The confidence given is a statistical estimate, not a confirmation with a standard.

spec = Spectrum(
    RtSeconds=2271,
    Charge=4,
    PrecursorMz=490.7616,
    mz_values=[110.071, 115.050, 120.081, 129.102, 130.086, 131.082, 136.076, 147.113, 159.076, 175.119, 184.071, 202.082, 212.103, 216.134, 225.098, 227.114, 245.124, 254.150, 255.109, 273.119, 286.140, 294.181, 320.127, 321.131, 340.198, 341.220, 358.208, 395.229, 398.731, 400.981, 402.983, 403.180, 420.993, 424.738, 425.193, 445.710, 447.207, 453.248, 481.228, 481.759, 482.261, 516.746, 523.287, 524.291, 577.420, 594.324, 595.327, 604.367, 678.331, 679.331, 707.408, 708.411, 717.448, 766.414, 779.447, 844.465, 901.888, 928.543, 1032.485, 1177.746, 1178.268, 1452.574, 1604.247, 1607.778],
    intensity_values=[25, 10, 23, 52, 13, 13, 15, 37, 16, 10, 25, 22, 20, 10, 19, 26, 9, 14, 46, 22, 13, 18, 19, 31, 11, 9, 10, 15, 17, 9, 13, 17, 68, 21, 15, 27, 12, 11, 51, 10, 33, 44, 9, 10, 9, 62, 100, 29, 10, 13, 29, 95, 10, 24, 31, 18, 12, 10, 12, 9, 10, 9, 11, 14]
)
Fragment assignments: y1 +K at 147.11, y5 at 604.37, y6 +L at 717.45, y8 +PN at 928.54, b2 +SH at 225.10, b6 at 678.33, b8++ +PD at 445.71, b9++ +A at 481.23, b10 +A at 1032.49, b10++ at 516.75, y1-H2O at 129.10, y1-NH3 at 130.09, imm(H) at 110.07
Suggested sequence: SHRPAEPDAAPNLSELKK
Posterior probability: 0.90
Modifications: none
Monoisotopic mass: 1959.0174 Da
Error: -0.0 ppm
Backbone bonds with an ion: 8 of 17
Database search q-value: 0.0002
Source protein: Glycoside hydrolase family 63 protein (A0A0F7SUM5)
Protein positions: 433-450
Species: Phaffia rhodozyma

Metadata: Sample origin: Phaffia rhodozyma. Experimental condition: strain: CBS 6938; material: cells; time: 12 h culture; extract: K-ε-GG ubiquitin remnant peptide enrichment. The protease used was trypsin. Fragmentation: HCD; instrument: Q Exactive HF-X.